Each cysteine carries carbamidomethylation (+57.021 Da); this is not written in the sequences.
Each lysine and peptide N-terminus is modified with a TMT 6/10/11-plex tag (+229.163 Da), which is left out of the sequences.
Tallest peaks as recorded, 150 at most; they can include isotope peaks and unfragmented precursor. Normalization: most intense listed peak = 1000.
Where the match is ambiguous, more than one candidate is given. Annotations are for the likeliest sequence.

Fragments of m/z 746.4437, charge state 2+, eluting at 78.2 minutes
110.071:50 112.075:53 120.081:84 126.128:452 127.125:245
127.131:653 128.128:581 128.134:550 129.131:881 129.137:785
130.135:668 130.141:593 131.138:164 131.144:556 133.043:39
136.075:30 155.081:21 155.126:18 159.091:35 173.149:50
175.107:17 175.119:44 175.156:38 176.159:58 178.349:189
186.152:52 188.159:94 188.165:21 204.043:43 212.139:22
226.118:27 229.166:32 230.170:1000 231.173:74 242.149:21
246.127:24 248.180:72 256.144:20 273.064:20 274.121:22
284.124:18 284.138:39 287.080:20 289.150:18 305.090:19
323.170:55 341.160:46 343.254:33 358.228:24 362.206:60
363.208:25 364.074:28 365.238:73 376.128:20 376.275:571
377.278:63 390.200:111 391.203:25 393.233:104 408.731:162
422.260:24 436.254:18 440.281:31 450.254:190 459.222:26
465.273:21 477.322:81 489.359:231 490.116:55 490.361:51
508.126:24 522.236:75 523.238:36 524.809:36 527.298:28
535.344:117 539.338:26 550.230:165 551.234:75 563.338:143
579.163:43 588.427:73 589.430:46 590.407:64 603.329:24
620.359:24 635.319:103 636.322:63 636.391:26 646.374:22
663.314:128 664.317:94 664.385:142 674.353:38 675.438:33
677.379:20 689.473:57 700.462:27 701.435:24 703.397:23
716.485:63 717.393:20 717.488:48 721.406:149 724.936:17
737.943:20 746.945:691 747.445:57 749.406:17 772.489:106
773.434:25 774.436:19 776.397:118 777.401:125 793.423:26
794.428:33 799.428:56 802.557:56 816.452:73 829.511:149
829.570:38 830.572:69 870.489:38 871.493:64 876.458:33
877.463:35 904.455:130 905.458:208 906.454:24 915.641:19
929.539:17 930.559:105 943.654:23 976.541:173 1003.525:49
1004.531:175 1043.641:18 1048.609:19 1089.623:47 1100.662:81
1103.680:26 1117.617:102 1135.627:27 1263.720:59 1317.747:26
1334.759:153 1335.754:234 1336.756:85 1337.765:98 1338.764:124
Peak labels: tag reporter = 126.128; tag reporter = 127.125; tag reporter = 127.131; tag reporter = 128.128; tag reporter = 128.134; tag reporter = 129.131; tag reporter = 129.137; tag reporter = 130.135; tag reporter = 130.141; tag reporter = 131.138; tag reporter = 131.144; immonium C(cam) = 133.043; cleaved tag = 230.170; cleaved tag isotope = 231.173; a1 = 362.206; a1 isotope = 363.208; y1 = 376.275; y1 isotope = 377.278; b1 = 390.200; b1 isotope = 391.203; y2 = 489.359; y2 isotope = 490.361; a2 = 522.236; a2 isotope = 523.238; b2 = 550.230; b2 isotope = 551.234; y3 = 588.427; y3 isotope = 589.430; a3 = 635.319; a3 isotope = 636.322; b3 = 663.314; b3 isotope = 664.317; y4 = 716.485; y4 isotope = 717.488; b4 = 776.397; y5 = 829.570; a5 = 876.458; a5 isotope = 877.463; b5 = 904.455; b6 = 1003.525
Match: CCILQVLK
Certainty: confident
Not ruled out: none found
Mods: only the fixed ones
Molecular formula: C60[13C]8H120N14[15N]2O16S2
Calculated mass: 1490.8719 Da
Error: +0.7 ppm
Share of listed intensity explained: 59%
Bond coverage: 7 of 7
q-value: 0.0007
Protein match: Nesprin-2 (SYNE2, Q8WXH0)
Taxon: Homo sapiens
Precursor neutral mass: 1490.873 Da
Order not fixed by the main ion series: none

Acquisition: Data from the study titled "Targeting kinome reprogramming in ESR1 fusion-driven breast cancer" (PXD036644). Organisms in this study: Homo sapiens and Mus musculus. Proteolysis was carried out with trypsin. Measured on LTQ Orbitrap (HCD).